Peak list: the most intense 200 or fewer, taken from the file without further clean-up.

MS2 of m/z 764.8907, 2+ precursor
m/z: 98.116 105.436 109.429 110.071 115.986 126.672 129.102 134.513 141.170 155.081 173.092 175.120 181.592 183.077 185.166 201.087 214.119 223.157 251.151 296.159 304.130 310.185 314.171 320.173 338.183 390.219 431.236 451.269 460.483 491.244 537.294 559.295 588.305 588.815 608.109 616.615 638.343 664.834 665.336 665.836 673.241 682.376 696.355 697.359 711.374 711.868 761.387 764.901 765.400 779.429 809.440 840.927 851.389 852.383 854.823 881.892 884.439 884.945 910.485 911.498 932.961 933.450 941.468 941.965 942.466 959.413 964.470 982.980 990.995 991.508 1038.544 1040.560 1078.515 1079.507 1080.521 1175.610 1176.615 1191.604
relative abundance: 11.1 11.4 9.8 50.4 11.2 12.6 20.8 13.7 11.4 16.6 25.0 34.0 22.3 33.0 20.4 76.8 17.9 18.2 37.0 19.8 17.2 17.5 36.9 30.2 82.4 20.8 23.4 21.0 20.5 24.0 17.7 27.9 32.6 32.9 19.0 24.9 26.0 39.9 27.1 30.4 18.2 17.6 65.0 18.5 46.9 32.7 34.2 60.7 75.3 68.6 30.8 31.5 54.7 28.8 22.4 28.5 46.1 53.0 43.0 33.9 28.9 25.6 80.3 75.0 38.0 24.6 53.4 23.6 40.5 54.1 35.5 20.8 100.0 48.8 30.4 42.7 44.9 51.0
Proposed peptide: LSHLNLC[Carbamidomethyl]VTNAMR
Assignment confidence: 0.99
Mods: carbamidomethylation on C7
Formula: C63H109N21O19S2
Matched intensity: 24%
Protein match: Chitobiosyldiphosphodolichol beta-mannosyltransferase (ALG1, Q9BT22)
Position in protein: 188-200
Species: Homo sapiens
Stretches of unproven order: L1-S2, C7-T9, N10-M12
Ions assigned:
imm H	110.071
y1	175.120
a3	310.185
b3-18	320.173
b3	338.183
b4	451.269
y4	491.244
y11^2+	664.834
y11^2+ 13C	665.336
y11^2+ 13C2	665.836
y7	851.389
y8	964.470
b9	1038.544
y9	1078.515
y10	1191.604
Probable co-eluting peptide: EAIVNSC[Carbamidomethyl]VFVHQTLHQANAR (3+, m/z 765.39): b2 201.087, b3 314.171, y4 431.236, y5 559.295, y6 696.355, y7 809.440, y8 910.485, y10 1175.610

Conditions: Sample origin: Homo sapiens. Conditions of this sample: strain: HCCLM3; material: cells; treatment: ionizing irradiation; extract: CRTC2 pull-down, tryptic digest. Digest: trypsin. Data were collected with HCD fragmentation on Orbitrap Eclipse.